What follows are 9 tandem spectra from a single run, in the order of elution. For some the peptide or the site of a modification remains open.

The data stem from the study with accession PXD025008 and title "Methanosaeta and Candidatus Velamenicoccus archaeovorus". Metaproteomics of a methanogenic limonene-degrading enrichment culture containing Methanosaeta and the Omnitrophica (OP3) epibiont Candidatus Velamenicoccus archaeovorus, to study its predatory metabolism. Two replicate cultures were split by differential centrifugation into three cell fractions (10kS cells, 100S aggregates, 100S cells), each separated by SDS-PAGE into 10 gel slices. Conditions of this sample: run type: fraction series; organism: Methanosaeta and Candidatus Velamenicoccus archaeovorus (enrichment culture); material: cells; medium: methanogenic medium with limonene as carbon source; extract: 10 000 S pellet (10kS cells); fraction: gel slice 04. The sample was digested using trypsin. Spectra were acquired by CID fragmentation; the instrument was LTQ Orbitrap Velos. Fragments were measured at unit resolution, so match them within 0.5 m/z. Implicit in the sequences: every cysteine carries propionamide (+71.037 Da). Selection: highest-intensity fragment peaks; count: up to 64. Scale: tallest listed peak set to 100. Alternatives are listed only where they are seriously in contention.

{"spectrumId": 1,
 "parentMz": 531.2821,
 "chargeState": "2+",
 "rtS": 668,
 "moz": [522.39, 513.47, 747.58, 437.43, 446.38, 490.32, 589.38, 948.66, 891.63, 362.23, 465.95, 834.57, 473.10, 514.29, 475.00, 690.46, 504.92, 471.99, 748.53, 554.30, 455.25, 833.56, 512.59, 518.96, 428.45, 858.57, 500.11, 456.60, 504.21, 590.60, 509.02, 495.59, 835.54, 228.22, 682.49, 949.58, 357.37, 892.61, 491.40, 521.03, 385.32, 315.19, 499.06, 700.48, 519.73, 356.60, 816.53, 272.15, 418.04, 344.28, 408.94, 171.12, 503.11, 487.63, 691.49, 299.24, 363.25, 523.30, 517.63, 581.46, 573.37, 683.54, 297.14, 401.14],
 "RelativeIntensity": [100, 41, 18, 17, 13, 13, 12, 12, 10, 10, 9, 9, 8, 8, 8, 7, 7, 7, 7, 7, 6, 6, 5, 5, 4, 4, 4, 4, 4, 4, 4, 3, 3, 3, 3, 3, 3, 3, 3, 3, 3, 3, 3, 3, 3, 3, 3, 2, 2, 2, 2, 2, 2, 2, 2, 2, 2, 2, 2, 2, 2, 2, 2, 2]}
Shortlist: unidentified

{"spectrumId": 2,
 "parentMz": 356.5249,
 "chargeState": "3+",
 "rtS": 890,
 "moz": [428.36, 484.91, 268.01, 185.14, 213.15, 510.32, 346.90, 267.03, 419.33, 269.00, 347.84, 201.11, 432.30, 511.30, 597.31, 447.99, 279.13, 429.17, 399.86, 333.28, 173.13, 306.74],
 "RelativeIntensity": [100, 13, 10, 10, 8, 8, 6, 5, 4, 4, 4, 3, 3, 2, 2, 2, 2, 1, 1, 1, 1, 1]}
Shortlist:
- VLGSVADHGGR [85%]
Calculated mass: 1066.5520 Da
Precursor error: +0.9 ppm
Order not fixed by the main ion series: S4-R11
Annotated peaks: 185.14: a2, 213.15: b2, 267.03: y8³⁺, 428.36: y9²⁺, 484.91: y10²⁺

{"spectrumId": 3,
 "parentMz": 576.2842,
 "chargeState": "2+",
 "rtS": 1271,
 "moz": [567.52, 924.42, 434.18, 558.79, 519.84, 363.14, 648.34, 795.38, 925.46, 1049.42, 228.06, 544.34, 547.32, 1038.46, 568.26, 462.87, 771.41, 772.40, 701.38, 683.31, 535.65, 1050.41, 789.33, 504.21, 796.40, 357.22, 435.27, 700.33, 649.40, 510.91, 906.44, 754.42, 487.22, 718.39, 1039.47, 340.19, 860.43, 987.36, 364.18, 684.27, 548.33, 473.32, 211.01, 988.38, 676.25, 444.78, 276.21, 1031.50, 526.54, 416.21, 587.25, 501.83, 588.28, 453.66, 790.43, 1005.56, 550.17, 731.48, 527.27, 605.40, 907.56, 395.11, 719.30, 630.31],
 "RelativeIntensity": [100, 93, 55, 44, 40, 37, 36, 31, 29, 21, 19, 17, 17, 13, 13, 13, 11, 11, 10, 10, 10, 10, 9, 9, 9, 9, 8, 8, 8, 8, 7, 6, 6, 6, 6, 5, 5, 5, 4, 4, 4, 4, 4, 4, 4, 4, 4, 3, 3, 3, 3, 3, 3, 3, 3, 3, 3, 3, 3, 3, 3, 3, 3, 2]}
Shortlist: unassigned

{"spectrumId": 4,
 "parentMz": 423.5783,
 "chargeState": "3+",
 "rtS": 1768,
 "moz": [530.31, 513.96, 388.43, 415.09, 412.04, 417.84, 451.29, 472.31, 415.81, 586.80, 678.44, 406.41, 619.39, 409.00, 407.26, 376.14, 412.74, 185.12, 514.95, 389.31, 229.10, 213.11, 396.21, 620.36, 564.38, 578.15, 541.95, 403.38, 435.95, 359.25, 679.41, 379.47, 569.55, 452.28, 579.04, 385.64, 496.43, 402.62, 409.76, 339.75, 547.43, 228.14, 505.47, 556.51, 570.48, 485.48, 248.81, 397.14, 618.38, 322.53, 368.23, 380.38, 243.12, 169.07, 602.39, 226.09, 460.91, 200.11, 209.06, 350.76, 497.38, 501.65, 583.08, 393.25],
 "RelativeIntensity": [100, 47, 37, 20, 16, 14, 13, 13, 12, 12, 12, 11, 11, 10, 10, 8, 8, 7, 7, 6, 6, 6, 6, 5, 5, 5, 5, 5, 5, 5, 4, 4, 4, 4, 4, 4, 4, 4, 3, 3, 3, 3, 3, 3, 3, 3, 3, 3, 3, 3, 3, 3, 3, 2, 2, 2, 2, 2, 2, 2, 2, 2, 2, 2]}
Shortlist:
- NKGVLNFHALR [90%]
Calculated mass: 1267.7149 Da
Precursor error: -1.5 ppm
Order not fixed by the main ion series: N1-K2, G3-F7, A9-R11
Annotated peaks: 243.12: b2, 359.25: y3, 417.84: parent-H2O³⁺, 496.43: y4, 513.96: y9²⁺

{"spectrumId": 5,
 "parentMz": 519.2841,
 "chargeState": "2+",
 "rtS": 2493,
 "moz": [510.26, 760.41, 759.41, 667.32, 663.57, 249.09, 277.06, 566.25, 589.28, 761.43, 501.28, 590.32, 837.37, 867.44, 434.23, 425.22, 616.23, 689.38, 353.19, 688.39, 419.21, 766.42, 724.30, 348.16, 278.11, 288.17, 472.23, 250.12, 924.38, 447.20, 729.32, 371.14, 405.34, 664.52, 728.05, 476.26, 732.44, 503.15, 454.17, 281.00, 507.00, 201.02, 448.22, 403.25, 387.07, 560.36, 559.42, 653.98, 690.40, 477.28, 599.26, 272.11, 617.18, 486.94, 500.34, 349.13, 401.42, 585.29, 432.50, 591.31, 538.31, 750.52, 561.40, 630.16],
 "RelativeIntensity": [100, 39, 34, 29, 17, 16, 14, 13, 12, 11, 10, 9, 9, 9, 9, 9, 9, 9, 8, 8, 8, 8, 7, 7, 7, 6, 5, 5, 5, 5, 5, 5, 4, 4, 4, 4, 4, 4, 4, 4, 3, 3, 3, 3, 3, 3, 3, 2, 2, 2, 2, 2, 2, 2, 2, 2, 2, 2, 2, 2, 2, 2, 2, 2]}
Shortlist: none found

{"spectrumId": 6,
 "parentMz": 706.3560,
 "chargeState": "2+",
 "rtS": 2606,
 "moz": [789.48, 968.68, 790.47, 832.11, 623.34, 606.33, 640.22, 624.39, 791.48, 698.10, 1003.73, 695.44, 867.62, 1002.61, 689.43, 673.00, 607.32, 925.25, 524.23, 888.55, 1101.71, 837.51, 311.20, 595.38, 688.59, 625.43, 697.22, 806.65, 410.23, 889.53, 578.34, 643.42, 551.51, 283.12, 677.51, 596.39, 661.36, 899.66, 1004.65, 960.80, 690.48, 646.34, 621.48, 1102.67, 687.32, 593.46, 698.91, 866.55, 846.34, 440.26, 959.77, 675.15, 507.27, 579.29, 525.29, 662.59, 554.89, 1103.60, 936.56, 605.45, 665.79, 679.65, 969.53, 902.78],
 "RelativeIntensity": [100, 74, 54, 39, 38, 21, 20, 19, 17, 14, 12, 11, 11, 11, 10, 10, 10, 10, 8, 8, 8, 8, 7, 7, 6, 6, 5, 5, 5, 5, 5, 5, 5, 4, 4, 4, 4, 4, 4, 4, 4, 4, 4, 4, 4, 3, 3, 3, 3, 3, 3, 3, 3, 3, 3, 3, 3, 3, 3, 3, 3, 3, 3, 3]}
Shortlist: not identified

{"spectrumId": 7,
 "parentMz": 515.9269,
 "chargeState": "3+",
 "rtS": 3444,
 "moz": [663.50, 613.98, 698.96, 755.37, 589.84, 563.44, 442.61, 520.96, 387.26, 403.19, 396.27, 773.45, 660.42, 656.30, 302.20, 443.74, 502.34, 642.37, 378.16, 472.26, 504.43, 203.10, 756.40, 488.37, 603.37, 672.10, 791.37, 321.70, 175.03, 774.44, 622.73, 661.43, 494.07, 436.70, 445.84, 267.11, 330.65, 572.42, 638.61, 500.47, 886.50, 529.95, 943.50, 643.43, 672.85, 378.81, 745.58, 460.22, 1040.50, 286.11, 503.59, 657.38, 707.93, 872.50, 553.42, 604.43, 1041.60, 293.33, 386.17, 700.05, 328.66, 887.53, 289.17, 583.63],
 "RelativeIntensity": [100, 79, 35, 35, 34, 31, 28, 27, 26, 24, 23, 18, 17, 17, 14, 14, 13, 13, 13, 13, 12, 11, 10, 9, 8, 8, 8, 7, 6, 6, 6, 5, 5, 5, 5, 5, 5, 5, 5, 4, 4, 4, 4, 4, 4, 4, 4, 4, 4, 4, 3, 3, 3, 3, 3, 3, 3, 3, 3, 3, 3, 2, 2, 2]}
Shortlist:
- MPEMNGIEALAEIK [50%]
Annotated peaks: 302.20: b5²⁺, 387.26: b7²⁺ or y7²⁺, 472.26: y9²⁺ or b4-NH3, 603.37: b5, 604.43: b5+i, 642.37: b6-H2O, 643.43: b6-H2O+i, 660.42: b6, 661.43: b6+i, 698.96: y13-H2O²⁺, 707.93: y13²⁺, 755.37: b7-H2O, 756.40: b7-H2O+i, 773.45: b7 or y7, 886.50: y8, 887.53: y8+i, 943.50: y9

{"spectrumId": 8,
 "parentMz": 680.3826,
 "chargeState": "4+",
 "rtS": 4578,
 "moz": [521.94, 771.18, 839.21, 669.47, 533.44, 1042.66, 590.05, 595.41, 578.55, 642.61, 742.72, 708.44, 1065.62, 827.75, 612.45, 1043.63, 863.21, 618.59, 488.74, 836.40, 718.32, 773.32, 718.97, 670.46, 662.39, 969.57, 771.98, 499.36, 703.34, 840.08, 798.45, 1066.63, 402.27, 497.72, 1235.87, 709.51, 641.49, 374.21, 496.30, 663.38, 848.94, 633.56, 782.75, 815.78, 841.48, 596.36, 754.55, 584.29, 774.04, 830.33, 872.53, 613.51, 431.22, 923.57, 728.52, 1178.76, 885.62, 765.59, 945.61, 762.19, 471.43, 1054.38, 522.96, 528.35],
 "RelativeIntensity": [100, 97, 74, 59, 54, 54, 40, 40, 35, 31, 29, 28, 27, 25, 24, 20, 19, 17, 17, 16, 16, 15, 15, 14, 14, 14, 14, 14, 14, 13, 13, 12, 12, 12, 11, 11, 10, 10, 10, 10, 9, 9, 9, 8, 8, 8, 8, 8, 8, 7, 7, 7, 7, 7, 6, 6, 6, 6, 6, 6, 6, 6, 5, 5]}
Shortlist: unknown

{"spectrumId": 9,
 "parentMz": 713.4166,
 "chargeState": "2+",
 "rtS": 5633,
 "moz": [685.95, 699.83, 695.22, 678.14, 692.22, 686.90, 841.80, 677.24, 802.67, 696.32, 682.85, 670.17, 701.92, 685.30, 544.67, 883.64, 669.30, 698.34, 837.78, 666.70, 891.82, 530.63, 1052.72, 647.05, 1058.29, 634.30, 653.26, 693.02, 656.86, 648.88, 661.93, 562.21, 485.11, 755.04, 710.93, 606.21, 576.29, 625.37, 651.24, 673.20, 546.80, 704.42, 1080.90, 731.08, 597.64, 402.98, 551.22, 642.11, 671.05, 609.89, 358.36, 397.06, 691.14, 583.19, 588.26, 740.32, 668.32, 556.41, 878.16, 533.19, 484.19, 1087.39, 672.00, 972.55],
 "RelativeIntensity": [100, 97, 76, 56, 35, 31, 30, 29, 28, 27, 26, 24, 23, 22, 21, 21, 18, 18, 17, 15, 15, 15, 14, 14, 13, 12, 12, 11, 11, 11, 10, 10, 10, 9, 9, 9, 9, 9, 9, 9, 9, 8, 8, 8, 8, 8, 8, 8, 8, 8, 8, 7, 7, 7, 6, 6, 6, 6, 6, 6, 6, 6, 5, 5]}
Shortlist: unassigned